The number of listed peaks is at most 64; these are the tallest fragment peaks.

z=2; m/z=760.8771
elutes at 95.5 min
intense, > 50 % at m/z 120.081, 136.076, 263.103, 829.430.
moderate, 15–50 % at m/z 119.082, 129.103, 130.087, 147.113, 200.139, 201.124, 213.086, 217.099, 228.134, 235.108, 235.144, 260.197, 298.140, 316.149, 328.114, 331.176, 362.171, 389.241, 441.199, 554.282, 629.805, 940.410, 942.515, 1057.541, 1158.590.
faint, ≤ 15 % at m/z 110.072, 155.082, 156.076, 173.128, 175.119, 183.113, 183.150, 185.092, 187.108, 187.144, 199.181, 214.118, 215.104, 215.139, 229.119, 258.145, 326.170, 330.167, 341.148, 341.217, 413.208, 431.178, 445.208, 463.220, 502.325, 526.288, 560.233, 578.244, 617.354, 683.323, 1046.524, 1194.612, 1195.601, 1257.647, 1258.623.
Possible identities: {"YVPDLM[+15.9949]SYFELK": "90%"}
PTMs: oxidation on M6 | Elemental formula: C72H105N13O21S | Precursor mass error: +8.4 ppm | Share of listed intensity explained: 27% | Cleavages seen: 5 of 11 | Species: Phaeocystis antarctica | Neutral mass: 1519.740 Da | Order not fixed by the main ion series: Y1-V2, P3-D4, L5-F9
Assignments: 147.113 (y1), 260.197 (y2), 389.241 (y3), 1046.524 (y8), 629.805 (y10 2+), 129.103 (y1-H2O), 130.087 (y1-NH3), 1194.612 (y10-CH4SO), 235.144 (a2), 326.170 (int. PDL), 120.081 (imm(F)), 136.076 (imm(Y))

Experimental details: The sample comes from Phaeocystis antarctica. The proteins underwent trypsin digestion. Tandem mass spectra were obtained on Q Exactive.